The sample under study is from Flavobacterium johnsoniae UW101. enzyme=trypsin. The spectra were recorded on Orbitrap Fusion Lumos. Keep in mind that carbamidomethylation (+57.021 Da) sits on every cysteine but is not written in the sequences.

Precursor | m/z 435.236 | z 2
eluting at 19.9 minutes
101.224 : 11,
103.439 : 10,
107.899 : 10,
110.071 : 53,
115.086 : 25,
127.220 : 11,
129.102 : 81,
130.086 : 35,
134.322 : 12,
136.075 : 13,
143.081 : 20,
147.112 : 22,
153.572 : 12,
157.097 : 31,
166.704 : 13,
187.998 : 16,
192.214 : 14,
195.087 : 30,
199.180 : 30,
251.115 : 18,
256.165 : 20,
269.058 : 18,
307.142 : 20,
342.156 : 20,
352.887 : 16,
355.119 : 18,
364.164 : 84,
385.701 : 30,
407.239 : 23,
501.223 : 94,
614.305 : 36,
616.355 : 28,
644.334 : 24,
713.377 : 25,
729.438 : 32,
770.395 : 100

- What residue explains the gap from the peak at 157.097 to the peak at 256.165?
  The peaks are 99.068 apart, matching valine (V) with residue mass 99.068.

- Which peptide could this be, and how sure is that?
  VGVIHGCK
How sure: 99%

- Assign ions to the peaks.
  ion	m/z
imm. H	110.071
a2	129.102
y1-NH3	130.086
y1	147.112
b2	157.097
internal-HG	195.087
y4^2+	251.115
b3	256.165
y2	307.142
internal-HGC	355.119
y3	364.164
y7^2+	385.701
internal-GVIH	407.239
y4	501.223
y5	614.305
y6	713.377
y7	770.395

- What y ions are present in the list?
  y1, y2, y3, y4, y5, y6 and y7.

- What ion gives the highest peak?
  The peak at m/z 770.395 comes from y7, that is, the last 7 residues (GVIHGCK), charge 1+.

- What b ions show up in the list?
  b2 and b3.